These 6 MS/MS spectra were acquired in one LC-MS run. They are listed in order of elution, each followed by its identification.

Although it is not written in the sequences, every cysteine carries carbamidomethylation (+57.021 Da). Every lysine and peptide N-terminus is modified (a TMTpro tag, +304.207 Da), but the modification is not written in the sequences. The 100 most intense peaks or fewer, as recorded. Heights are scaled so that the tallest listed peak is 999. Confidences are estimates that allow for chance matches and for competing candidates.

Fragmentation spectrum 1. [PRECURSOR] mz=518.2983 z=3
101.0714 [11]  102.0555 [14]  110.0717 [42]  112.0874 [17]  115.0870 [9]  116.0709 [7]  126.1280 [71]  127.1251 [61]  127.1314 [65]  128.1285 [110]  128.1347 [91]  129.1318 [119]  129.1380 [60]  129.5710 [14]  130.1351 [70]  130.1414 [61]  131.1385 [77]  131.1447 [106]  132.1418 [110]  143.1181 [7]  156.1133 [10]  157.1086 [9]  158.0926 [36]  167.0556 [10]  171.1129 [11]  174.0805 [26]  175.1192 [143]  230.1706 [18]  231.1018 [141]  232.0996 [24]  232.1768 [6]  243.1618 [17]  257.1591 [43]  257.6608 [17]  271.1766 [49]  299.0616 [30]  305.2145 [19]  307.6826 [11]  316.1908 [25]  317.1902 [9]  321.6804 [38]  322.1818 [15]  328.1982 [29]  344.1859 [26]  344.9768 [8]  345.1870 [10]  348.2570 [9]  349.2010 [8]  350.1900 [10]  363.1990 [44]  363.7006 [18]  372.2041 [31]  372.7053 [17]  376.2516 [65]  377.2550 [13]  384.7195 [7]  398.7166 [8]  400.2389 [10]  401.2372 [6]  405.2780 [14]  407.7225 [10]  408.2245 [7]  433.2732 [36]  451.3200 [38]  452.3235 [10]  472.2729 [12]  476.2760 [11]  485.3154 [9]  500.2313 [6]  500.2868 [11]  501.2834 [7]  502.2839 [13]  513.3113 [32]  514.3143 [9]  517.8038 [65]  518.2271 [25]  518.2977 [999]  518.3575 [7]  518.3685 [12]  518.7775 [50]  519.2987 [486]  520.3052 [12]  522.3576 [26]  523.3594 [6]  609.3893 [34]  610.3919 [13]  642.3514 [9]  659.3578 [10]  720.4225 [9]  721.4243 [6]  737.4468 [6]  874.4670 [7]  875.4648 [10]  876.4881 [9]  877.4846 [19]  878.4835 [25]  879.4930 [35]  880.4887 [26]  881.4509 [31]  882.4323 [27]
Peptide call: AHETAQSAK as its M+2 isotope, almost certain
Matched peaks: {"101.0714": "Q immonium", "102.0555": "E immonium", "110.0717": "H immonium", "126.1280": "tag reporter", "127.1251": "tag reporter", "127.1314": "tag reporter", "128.1285": "tag reporter", "128.1347": "tag reporter", "129.1318": "tag reporter", "129.1380": "tag reporter", "130.1351": "tag reporter", "130.1414": "tag reporter", "131.1385": "tag reporter", "131.1447": "tag reporter", "132.1418": "tag reporter", "257.1591": "b2²⁺", "257.6608": "b2²⁺ M+1", "305.2145": "whole tag", "321.6804": "b3²⁺", "322.1818": "b3²⁺ M+1", "348.2570": "a1", "363.1990": "b4-H2O²⁺", "363.7006": "b4-H2O²⁺ M+1", "372.2041": "b4²⁺", "372.7053": "b4²⁺ M+1", "376.2516": "b1", "377.2550": "b1 M+1", "398.7166": "b5-H2O²⁺", "407.7225": "b5²⁺", "408.2245": "b5²⁺ M+1", "451.3200": "y1", "452.3235": "y1 M+1", "485.3154": "a2", "513.3113": "b2", "514.3143": "b2 M+1", "522.3576": "y2", "523.3594": "y2 M+1", "609.3893": "y3", "610.3919": "y3 M+1", "642.3514": "b3", "720.4225": "y4-NH3", "721.4243": "y4-NH3 M+1", "737.4468": "y4"}

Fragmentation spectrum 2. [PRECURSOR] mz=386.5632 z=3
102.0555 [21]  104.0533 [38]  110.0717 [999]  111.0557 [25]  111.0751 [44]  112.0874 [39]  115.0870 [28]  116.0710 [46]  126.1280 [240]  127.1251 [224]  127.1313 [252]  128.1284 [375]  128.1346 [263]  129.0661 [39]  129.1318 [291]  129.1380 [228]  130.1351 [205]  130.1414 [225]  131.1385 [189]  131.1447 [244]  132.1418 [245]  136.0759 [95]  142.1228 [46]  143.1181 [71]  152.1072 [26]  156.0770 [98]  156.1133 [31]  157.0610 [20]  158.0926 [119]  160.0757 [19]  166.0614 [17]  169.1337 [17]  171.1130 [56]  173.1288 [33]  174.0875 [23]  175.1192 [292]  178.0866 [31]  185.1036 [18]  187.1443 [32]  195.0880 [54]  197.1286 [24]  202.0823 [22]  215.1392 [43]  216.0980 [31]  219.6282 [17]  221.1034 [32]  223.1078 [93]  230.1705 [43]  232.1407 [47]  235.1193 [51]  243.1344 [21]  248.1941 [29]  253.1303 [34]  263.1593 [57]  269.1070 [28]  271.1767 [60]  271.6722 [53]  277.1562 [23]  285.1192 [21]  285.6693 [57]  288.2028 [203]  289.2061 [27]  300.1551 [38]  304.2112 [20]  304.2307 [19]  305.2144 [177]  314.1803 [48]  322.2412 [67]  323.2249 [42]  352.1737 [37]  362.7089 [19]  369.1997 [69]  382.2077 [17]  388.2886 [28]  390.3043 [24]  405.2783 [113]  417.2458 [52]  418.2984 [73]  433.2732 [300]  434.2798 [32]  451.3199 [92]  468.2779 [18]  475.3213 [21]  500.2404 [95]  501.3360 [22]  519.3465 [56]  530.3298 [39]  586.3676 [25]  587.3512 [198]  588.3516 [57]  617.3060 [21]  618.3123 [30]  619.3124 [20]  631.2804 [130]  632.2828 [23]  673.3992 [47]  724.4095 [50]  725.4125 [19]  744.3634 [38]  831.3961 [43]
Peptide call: QHGIEIR as its M+1 isotope, almost certain
Matched peaks: {"102.0555": "E immonium", "110.0717": "H immonium", "111.0751": "H immonium M+1", "112.0874": "R-NH3 immonium", "126.1280": "tag reporter", "127.1251": "tag reporter", "127.1313": "tag reporter", "128.1284": "tag reporter", "128.1346": "tag reporter", "129.1318": "tag reporter", "129.1380": "tag reporter", "130.1351": "tag reporter", "130.1414": "tag reporter", "131.1385": "tag reporter", "131.1447": "tag reporter", "132.1418": "tag reporter", "143.1181": "GI-CO internal", "158.0926": "y1-NH3", "171.1130": "GI internal", "175.1192": "y1", "195.0880": "HG internal", "215.1392": "IE-CO internal", "243.1344": "IE internal", "271.1767": "y2-NH3", "277.1562": "b2-NH3²⁺", "285.6693": "b2²⁺", "288.2028": "y2", "289.2061": "y2 M+1", "300.1551": "GIE internal", "305.2144": "whole tag", "314.1803": "b3²⁺", "362.7089": "y6²⁺", "405.2783": "a1", "417.2458": "y3", "433.2732": "b1", "434.2798": "b1 M+1", "530.3298": "y4", "587.3512": "y5", "588.3516": "y5 M+1", "724.4095": "y6", "725.4125": "y6 M+1"}

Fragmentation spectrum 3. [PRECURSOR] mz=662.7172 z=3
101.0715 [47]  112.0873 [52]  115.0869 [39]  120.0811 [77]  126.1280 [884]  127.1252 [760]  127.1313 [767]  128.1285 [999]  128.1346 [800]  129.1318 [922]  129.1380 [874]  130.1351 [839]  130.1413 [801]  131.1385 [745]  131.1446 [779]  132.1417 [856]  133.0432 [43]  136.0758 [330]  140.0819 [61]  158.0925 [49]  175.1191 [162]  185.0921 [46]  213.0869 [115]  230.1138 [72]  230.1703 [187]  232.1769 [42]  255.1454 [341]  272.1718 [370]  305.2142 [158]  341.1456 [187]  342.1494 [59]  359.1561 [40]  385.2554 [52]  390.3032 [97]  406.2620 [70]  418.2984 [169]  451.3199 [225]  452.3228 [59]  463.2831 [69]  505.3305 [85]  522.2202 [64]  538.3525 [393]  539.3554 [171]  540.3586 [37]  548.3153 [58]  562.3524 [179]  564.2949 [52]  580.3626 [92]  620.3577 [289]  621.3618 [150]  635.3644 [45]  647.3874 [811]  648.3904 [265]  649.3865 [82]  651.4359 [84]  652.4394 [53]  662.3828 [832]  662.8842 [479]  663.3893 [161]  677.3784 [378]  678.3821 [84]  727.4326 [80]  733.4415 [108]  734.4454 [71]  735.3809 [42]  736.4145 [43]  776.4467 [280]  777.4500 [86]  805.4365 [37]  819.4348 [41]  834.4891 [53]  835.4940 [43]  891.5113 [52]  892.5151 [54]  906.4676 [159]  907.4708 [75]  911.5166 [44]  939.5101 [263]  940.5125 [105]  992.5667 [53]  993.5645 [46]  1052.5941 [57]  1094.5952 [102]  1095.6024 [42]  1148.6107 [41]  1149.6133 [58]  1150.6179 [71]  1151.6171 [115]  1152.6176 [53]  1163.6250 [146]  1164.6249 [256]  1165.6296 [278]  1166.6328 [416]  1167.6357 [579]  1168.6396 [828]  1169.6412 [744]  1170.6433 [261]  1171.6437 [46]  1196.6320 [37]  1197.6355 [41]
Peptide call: TVDLTGTPDQISK as its M+3 isotope, highly likely
Matched peaks: {"101.0715": "Q immonium", "126.1280": "tag reporter", "127.1252": "tag reporter", "127.1313": "tag reporter", "128.1285": "tag reporter", "128.1346": "tag reporter", "129.1318": "tag reporter", "129.1380": "tag reporter", "130.1351": "tag reporter", "130.1413": "tag reporter", "131.1385": "tag reporter", "131.1446": "tag reporter", "132.1417": "tag reporter", "305.2142": "whole tag", "406.2620": "b1", "451.3199": "y1", "452.3228": "y1 M+1", "505.3305": "b2", "538.3525": "y2", "539.3554": "y2 M+1", "540.3586": "y2 M+2", "620.3577": "b3", "621.3618": "b3 M+1", "651.4359": "y3", "652.4394": "y3 M+1", "733.4415": "b4", "734.4454": "b4 M+1", "834.4891": "b5", "835.4940": "b5 M+1", "891.5113": "b6", "892.5151": "b6 M+1", "992.5667": "b7", "993.5645": "b7 M+1"}

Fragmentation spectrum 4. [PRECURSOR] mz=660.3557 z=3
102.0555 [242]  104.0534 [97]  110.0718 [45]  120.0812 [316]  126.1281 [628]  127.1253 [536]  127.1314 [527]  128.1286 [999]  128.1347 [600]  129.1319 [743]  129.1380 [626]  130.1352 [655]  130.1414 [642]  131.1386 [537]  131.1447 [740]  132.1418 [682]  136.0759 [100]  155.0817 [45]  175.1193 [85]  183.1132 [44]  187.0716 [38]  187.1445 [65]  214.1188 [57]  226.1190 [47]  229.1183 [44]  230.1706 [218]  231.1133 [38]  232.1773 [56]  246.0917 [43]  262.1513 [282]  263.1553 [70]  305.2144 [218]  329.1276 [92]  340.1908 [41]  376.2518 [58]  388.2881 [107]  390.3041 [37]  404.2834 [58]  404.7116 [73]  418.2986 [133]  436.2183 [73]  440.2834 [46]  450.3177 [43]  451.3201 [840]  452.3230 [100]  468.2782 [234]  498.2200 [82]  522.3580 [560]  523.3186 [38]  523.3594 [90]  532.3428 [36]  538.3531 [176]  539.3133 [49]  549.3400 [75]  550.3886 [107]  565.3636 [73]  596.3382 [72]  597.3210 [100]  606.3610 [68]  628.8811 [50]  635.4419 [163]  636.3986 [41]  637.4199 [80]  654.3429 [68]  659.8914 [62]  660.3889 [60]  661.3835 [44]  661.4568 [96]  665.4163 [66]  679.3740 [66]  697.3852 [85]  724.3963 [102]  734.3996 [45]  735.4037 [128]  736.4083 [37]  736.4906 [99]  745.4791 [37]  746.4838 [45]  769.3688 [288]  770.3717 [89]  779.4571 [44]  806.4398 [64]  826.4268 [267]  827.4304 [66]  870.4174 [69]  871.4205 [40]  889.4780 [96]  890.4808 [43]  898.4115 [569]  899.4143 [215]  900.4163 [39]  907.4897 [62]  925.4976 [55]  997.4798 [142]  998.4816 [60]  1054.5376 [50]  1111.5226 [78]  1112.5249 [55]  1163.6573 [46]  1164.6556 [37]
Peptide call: YEGDEVNMTLAK as its M+1 isotope, almost certain
Matched peaks: {"102.0555": "E immonium", "104.0534": "M immonium", "126.1281": "tag reporter", "127.1253": "tag reporter", "127.1314": "tag reporter", "128.1286": "tag reporter", "128.1347": "tag reporter", "129.1319": "tag reporter", "129.1380": "tag reporter", "130.1352": "tag reporter", "130.1414": "tag reporter", "131.1386": "tag reporter", "131.1447": "tag reporter", "132.1418": "tag reporter", "136.0759": "Y immonium", "305.2144": "whole tag", "440.2834": "a1", "451.3201": "y1", "452.3230": "y1 M+1", "468.2782": "b1", "522.3580": "y2", "523.3594": "y2 M+1", "596.3382": "y8-H2O²⁺", "597.3210": "b2", "635.4419": "y3", "654.3429": "b3", "736.4906": "y4", "769.3688": "b4", "770.3717": "b4 M+1", "870.4174": "a5", "871.4205": "a5 M+1", "898.4115": "b5", "899.4143": "b5 M+1", "900.4163": "b5 M+2", "997.4798": "b6", "998.4816": "b6 M+1", "1111.5226": "b7", "1112.5249": "b7 M+1"}

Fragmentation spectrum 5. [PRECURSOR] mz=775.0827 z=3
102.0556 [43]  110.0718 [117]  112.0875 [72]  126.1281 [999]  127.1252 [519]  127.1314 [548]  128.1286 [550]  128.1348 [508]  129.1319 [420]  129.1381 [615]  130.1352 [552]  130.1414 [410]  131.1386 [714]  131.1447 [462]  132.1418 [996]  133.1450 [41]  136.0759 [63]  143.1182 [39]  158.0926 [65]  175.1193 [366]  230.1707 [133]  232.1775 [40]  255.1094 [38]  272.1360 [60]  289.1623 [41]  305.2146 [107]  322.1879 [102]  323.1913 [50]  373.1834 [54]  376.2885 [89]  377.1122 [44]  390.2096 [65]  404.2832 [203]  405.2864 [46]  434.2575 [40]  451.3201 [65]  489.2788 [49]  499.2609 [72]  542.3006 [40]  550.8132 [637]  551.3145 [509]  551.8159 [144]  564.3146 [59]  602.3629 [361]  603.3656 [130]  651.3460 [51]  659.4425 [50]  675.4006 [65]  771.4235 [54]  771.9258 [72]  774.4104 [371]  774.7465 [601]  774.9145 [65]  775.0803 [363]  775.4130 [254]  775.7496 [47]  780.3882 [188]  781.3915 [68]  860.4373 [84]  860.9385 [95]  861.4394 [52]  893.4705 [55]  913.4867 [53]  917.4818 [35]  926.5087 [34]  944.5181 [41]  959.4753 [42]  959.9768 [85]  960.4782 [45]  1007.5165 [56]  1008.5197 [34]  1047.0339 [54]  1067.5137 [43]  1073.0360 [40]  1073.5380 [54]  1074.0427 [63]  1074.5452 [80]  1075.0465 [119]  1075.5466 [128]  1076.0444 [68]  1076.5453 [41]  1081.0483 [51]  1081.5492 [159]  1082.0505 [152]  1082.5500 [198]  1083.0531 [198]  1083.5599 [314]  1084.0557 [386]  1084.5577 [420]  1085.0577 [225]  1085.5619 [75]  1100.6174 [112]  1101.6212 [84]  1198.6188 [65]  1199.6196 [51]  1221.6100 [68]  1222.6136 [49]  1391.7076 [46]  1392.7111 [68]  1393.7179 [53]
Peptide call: VCSELNVDGLRGDIVTNR as its M+2 isotope, almost certain
Matched peaks: {"102.0556": "E immonium", "112.0875": "R-NH3 immonium", "126.1281": "tag reporter", "127.1252": "tag reporter", "127.1314": "tag reporter", "128.1286": "tag reporter", "128.1348": "tag reporter", "129.1319": "tag reporter", "129.1381": "tag reporter", "130.1352": "tag reporter", "130.1414": "tag reporter", "131.1386": "tag reporter", "131.1447": "tag reporter", "132.1418": "tag reporter", "133.1450": "tag reporter", "158.0926": "y1-NH3", "175.1193": "y1", "272.1360": "y2-NH3", "289.1623": "y2", "305.2146": "whole tag", "373.1834": "y3-NH3", "376.2885": "a1", "377.1122": "CSE internal", "390.2096": "y3", "404.2832": "b1", "405.2864": "b1 M+1", "489.2788": "y4", "542.3006": "y10-NH3²⁺", "550.8132": "y10²⁺", "551.3145": "y10²⁺ M+1", "551.8159": "y10²⁺ M+2", "564.3146": "b2", "602.3629": "y5", "603.3656": "y5 M+1", "651.3460": "b3", "771.4235": "y14²⁺", "771.9258": "y14²⁺ M+1", "774.4104": "prec³⁺", "774.7465": "prec³⁺ M+1", "775.0803": "prec³⁺ M+2", "775.4130": "prec³⁺ M+3", "780.3882": "b4", "781.3915": "b4 M+1", "860.4373": "b13²⁺", "860.9385": "b13²⁺ M+1", "861.4394": "b13²⁺ M+2", "893.4705": "b5", "913.4867": "y8-NH3", "959.4753": "y17²⁺", "959.9768": "y17²⁺ M+1", "960.4782": "y17²⁺ M+2", "1007.5165": "b6", "1008.5197": "b6 M+1", "1100.6174": "y10", "1101.6212": "y10 M+1", "1198.6188": "y11-NH3", "1199.6196": "y11-NH3 M+1", "1221.6100": "b8", "1222.6136": "b8 M+1", "1391.7076": "b10", "1392.7111": "b10 M+1", "1393.7179": "b10 M+2"}

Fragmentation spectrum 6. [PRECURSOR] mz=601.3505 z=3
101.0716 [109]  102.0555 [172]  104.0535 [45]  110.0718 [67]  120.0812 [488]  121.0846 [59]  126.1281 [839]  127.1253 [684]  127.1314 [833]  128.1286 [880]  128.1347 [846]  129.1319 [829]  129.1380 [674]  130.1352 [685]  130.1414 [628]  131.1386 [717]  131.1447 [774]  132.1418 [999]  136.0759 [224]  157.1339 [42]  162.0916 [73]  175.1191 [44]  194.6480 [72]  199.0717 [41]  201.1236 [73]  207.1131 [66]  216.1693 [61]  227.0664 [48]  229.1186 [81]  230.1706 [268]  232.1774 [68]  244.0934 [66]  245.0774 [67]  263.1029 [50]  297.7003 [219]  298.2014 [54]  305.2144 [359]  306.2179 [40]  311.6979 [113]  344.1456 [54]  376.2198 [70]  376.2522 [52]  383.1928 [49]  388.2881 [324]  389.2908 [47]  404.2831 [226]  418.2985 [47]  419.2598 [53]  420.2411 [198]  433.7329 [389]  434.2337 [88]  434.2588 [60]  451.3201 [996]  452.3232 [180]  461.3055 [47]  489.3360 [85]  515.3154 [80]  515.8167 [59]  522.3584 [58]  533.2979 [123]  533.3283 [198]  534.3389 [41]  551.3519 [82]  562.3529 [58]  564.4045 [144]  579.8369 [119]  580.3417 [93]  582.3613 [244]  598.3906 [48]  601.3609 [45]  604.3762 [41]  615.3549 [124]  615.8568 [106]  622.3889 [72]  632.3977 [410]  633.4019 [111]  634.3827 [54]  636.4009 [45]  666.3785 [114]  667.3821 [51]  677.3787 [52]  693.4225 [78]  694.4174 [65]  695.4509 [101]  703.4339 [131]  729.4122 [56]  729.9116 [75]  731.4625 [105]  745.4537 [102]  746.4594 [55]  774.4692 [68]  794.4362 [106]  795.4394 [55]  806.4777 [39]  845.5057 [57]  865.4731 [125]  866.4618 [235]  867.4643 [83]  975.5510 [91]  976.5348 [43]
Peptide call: VFDQALEGGGAK as its M+2 isotope, highly likely
Matched peaks: {"101.0716": "Q immonium", "102.0555": "E immonium", "120.0812": "F immonium", "121.0846": "F immonium M+1", "126.1281": "tag reporter", "127.1253": "tag reporter", "127.1314": "tag reporter", "128.1286": "tag reporter", "128.1347": "tag reporter", "129.1319": "tag reporter", "129.1380": "tag reporter", "130.1352": "tag reporter", "130.1414": "tag reporter", "131.1386": "tag reporter", "131.1447": "tag reporter", "132.1418": "tag reporter", "244.0934": "EGG internal", "305.2144": "whole tag", "306.2179": "whole tag M+1", "404.2831": "b1", "451.3201": "y1", "452.3232": "y1 M+1", "522.3584": "y2", "551.3519": "b2", "562.3529": "y3-NH3", "636.4009": "y4", "666.3785": "b3", "667.3821": "b3 M+1", "693.4225": "y5", "794.4362": "b4", "795.4394": "b4 M+1", "865.4731": "b5"}

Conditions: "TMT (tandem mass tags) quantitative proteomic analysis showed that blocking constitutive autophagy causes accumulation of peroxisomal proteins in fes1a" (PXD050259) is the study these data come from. Sample organism: Arabidopsis thaliana. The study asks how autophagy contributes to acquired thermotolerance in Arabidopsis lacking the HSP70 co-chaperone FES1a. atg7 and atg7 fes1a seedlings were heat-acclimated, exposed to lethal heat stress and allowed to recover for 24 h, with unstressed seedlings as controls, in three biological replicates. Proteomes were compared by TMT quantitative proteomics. Experimental condition: material: seedlings; medium: MS solid medium. The peptides result from digestion with trypsin. Instrument: Q Exactive HF (fragmentation by HCD).